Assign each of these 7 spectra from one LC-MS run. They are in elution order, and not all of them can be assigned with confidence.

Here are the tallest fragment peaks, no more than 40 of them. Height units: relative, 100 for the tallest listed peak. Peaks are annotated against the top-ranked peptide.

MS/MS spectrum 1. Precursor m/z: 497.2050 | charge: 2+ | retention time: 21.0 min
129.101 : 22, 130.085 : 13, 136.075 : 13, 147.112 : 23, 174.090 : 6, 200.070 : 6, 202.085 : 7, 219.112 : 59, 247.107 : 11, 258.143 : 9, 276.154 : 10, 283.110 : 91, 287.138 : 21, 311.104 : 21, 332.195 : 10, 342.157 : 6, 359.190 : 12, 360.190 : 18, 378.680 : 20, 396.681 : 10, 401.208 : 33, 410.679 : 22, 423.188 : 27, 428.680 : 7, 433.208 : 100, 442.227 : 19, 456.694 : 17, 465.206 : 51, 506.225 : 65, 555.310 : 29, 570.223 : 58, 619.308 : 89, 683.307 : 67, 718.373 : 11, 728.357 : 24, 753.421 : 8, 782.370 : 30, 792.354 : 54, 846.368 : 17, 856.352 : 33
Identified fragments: 129.101 y1-H2O; 130.085 y1-NH3; 136.075 immonium Y; 147.112 y1; 247.107 b2-CH4SO; 258.143 y2-H2O; 276.154 y2; 283.110 a2; 311.104 b2; 342.157 y5^2; 360.190 b3-CH4SO; 465.206 precursor-CH4SO^2; 570.223 y4; 683.307 y5; 846.368 y6
Peptide candidates:
1) M(+15.99)YLMM(+31.99)EK, 0.50
2) M(+15.99)YLM(+31.99)MEK, 0.40
Measured neutral mass: 992.395 Da

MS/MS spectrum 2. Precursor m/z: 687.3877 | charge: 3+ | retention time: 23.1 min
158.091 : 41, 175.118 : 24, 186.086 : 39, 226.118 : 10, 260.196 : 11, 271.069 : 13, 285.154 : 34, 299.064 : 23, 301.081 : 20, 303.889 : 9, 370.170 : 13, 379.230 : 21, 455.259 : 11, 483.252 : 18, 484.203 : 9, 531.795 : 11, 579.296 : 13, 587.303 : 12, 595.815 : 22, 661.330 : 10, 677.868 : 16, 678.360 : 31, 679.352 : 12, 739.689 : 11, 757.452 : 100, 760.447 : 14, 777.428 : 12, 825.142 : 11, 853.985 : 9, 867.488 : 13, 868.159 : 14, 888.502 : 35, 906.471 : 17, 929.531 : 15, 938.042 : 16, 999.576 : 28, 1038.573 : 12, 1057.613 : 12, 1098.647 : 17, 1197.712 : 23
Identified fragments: 158.091 a2; 186.086 b2; 285.154 b3; 370.170 PASN internal; 379.230 y7^2; 483.252 PASNL internal; 587.303 b11-NH3^2; 595.815 b11^2; 757.452 y7; 760.447 y13^2; 888.502 y16^2; 929.531 y17-NH3^2; 938.042 y17^2; 999.576 y9; 1098.647 y10; 1197.712 y11
Peptide candidates:
1) NAVAANHK(+57.02)VVEIPASNLKK, 0.20
2) NAVAANH(+57.02)KVVEIPASNLKK, 0.20
3) none of these, 0.60
Measured neutral mass: 2059.141 Da

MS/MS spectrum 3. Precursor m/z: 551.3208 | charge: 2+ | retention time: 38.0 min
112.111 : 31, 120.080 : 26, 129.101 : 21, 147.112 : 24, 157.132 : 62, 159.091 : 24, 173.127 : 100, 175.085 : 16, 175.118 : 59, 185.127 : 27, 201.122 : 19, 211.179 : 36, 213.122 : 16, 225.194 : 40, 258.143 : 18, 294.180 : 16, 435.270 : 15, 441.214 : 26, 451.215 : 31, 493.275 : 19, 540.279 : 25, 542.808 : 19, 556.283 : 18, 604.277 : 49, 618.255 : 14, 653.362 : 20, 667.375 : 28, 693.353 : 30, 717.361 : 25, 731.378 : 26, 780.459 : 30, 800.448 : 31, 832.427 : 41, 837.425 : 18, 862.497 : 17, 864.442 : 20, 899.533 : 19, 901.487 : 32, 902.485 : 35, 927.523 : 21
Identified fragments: 112.111 a1; 120.080 immonium F; 175.118 y1; 225.194 a2; 435.270 y3; 542.808 precursor-NH3^2; 667.375 b5; 693.353 y5; 780.459 b6; 832.427 y6-NH3; 899.533 a7; 927.523 b7
Peptide candidates:
1) (+26.02)-LLREELFR, 0.65
2) none of these, 0.35
Measured neutral mass: 1100.627 Da

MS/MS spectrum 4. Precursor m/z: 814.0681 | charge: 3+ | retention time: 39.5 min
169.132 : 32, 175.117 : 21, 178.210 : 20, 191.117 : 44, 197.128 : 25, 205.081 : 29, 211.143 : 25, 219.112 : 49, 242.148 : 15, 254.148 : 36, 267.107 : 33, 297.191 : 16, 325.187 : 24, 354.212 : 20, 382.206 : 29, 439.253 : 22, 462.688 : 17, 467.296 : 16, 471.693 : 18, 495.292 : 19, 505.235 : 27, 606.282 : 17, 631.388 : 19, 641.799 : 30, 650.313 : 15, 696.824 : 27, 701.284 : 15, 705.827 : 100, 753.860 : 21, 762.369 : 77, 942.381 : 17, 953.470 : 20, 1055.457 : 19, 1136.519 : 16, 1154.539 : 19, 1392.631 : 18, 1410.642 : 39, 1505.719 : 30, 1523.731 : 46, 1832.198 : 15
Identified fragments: 169.132 PV-CO internal; 191.117 AF-CO internal; 197.128 PV internal; 205.081 y2; 211.143 IP internal; 219.112 AF internal; 242.148 QI internal; 254.148 PVG internal; 267.107 b2; 325.187 PVGA internal; 382.206 PVGAG internal; 462.688 b9-H2O^2; 471.693 b9^2; 495.292 PVGAGI internal; 606.282 b12^2; 641.799 b13^2; 696.824 b14-H2O^2; 705.827 b14^2; 753.860 b15-NH3^2; 762.369 b15^2; 942.381 b9; 1055.457 b10; 1136.519 b11-H2O; 1154.539 b11; 1392.631 b14-H2O; 1410.642 b14; 1505.719 b15-H2O; 1523.731 b15
Peptide candidates:
1) EHGFYGGHGIVGAQIPVGAGIAFAD, 0.90
Molecular formula: C112H162N30O32; Matched intensity: 79%; Measured neutral mass: 2439.182 Da; Residues the ladder does not order: E1-H2, G3-G9, P16-F23, A24-D25

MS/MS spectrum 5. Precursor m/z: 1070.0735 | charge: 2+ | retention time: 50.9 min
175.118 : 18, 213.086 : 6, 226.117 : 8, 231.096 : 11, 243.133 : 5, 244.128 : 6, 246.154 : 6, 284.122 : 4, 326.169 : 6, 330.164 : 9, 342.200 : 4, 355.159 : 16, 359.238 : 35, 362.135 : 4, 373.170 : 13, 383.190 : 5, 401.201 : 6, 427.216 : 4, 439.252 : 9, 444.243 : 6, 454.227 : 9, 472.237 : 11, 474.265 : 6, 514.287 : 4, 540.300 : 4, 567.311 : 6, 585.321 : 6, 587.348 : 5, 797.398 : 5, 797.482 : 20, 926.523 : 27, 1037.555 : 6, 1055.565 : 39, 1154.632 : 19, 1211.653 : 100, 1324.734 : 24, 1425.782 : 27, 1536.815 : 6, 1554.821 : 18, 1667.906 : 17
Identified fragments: no ion series assigned
Peptide candidates: none found
Measured neutral mass: 2138.132 Da

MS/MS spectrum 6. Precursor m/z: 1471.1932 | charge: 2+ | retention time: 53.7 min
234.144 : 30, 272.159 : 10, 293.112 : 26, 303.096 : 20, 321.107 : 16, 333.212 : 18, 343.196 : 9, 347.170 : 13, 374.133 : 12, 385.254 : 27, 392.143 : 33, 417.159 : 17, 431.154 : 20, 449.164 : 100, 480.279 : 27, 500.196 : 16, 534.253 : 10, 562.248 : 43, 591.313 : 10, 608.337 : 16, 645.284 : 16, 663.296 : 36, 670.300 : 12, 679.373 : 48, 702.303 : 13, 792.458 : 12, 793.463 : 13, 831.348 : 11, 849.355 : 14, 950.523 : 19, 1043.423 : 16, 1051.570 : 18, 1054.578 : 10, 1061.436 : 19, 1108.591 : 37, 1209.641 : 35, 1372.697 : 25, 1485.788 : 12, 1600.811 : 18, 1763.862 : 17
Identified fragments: 234.144 y2; 272.159 GLT internal; 293.112 a2; 303.096 b2-H2O; 321.107 b2; 333.212 y3; 343.196 AGLT internal; 347.170 AQF internal; 374.133 b3-H2O; 392.143 b3; 417.159 TGEE internal; 431.154 b4-H2O; 449.164 b4; 480.279 y4; 534.253 a5; 562.248 b5; 591.313 y5-NH3; 608.337 y5; 645.284 b6-H2O; 663.296 b6; 679.373 y6; 702.303 b7-H2O; 792.458 y7; 831.348 b8-H2O; 849.355 b8; 950.523 y9; 1051.570 y10; 1061.436 b10-H2O; 1108.591 y11; 1209.641 y12; 1372.697 y13; 1485.788 y14; 1600.811 y15; 1763.862 y16
Peptide candidates:
1) (+42.01)-DYAGLTGEETVYDLYTGTGTIAQFVSK, 0.90
Molecular formula: C132H197N29O47; Matched intensity: 89%; Measured neutral mass: 2940.372 Da; Residues the ladder does not order: D1-Y2, G7-E8, E9-V11, G19-T20, S26-K27

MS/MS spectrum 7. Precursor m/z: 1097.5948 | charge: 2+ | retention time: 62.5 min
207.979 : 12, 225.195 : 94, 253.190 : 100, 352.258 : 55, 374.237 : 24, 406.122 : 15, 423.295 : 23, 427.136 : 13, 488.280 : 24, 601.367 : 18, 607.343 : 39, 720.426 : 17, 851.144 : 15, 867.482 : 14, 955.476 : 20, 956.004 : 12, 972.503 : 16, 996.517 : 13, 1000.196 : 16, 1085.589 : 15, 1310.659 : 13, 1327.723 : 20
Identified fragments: 225.195 a2; 253.190 b2; 352.258 b3; 374.237 y3; 423.295 b4; 488.280 y4; 601.367 y5; 607.343 b6-H2O; 720.426 b7-H2O; 867.482 b8; 955.476 y8-NH3; 972.503 y8; 996.517 b9; 1085.589 y9; 1327.723 y11
Peptide candidates:
1) (+26.02)-IIVADSLEELIQNEINNLK, 0.90
Matched intensity: 84%; Measured neutral mass: 2193.175 Da; Residues the ladder does not order: I1-I2, D5-E8, Q12-E14, N17-K19

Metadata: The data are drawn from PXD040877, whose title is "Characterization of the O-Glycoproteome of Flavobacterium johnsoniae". Taxon: Flavobacterium johnsoniae UW101. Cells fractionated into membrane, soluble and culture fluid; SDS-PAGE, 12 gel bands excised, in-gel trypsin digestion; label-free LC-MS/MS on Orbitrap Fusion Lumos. Experimental condition: strain: UW101; material: soluble fraction; extract: SDS-PAGE gel bands, trypsin digest. Proteolytic enzyme: trypsin. Spectrometer: Orbitrap Fusion Lumos.